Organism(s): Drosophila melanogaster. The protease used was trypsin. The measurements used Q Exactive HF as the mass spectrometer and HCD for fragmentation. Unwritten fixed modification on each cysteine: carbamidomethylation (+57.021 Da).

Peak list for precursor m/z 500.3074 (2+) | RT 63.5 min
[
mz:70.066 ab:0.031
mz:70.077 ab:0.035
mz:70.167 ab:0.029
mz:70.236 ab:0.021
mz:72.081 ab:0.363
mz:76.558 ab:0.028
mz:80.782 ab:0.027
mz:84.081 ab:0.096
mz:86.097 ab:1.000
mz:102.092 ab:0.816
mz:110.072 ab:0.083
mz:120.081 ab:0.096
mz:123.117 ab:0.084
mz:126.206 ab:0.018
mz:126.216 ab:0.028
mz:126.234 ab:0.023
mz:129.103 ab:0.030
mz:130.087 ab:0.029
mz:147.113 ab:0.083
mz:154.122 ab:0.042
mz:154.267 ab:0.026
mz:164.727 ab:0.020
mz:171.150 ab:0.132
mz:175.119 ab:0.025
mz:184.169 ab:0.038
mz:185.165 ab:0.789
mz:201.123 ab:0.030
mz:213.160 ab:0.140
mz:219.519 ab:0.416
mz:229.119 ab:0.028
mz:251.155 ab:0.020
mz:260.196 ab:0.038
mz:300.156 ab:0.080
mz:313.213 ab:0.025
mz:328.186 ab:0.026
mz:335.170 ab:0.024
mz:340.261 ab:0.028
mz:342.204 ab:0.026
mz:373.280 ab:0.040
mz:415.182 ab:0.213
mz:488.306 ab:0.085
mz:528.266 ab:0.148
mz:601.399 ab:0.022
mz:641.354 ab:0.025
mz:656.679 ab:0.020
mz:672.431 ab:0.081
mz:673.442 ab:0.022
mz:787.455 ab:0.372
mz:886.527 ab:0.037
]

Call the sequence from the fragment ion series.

Given a precursor m/z of 500.3074 and a charge of 2+, the neutral mass equals 998.600 Da.

y ions in order from the C-terminus, measured from water plus a proton (19.018):
y1 147.113: +128.095 = K
y2 260.196: +113.083 = L/I
y3 373.280: +113.084 = L/I
y4 488.306: +115.026 = D
y5 601.399: +113.093 = L/I
y6 672.431: +71.032 = A
y7 787.455: +115.024 = D
y8 886.527: +99.072 = V
Last y -> MH+ (whole peptide): 113.08 = L/I

Beginning at a proton (1.007), read the b ions from the N-terminus:
b2 213.160: +212.153 = a gap that could be L/I + V
b3 328.186: +115.026 = D

It matches LVDAIDLLK, which is 998.601 Da by calculation. The steps do not tell L from I, so the letters chosen there are not shown by the ladders.

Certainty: very high
Peak labels: 72.08 (immonium V), 84.08 (immonium K-NH3), 86.10 (immonium L/I), 129.10 (y1-H2O), 130.09 (y1-NH3), 147.11 (y1), 185.17 (a2), 201.12 (internal ID-CO), 213.16 (b2), 229.12 (internal ID), 260.20 (y2), 300.16 (internal DAI), 328.19 (b3), 342.20 (internal IDL), 373.28 (y3), 415.18 (internal DAID), 488.31 (y4), 601.40 (y5), 672.43 (y6), 787.46 (y7), 886.53 (y8)